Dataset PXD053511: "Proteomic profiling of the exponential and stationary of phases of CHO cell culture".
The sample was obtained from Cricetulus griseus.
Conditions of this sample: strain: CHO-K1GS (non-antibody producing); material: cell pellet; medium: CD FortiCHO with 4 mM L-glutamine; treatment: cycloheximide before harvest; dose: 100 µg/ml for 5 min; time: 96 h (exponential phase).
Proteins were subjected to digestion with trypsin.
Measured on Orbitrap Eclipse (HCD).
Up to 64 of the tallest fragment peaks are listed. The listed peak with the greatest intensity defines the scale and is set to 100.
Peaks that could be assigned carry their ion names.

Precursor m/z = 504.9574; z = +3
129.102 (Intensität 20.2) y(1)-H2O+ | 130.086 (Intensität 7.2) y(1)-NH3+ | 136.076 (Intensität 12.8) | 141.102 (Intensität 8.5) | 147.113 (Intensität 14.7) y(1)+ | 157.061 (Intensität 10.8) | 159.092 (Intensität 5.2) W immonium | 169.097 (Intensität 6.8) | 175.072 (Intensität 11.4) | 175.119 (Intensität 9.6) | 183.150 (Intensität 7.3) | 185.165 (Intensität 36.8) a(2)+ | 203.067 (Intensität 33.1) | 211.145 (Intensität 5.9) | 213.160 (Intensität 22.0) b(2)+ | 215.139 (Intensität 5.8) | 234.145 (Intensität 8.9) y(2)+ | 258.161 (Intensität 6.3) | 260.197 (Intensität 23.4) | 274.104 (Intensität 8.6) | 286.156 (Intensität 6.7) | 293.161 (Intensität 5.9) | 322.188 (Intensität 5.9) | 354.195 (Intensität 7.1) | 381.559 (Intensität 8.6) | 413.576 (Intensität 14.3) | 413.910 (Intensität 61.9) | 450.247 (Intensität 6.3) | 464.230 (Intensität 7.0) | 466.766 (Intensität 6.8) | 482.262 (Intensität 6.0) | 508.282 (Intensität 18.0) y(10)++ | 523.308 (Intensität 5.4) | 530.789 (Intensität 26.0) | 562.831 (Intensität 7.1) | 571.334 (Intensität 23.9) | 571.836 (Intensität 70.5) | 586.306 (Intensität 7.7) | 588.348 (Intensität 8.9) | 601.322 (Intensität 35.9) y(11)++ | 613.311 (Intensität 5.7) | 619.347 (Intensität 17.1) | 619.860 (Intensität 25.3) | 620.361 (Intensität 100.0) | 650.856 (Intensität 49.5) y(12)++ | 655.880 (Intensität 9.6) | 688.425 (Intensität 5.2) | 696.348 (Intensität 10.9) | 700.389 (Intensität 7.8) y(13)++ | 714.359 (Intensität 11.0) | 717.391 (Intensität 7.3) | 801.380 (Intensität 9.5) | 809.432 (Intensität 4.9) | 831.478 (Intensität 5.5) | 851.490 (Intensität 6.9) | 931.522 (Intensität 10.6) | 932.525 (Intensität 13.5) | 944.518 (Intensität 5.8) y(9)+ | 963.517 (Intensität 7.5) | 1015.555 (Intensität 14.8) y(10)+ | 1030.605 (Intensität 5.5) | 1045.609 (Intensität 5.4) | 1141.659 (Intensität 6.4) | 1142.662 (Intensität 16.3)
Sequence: LVVWAADRPSALSK
Match confidence: confident
Monoisotopic mass: 1511.8460 Da
Cleavages seen: 7 of 13
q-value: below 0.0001
Order taken from the database: A6-L12
Looks chimeric with: ALHQYTLEPSEKPFDLK [z=4] - y(2)+ 260.197, b(3)+ 322.188, b(4)+ 450.247, b(5)+ 613.311, y(5)+ 619.347, b(6)+ 714.359, y(8)+ 963.517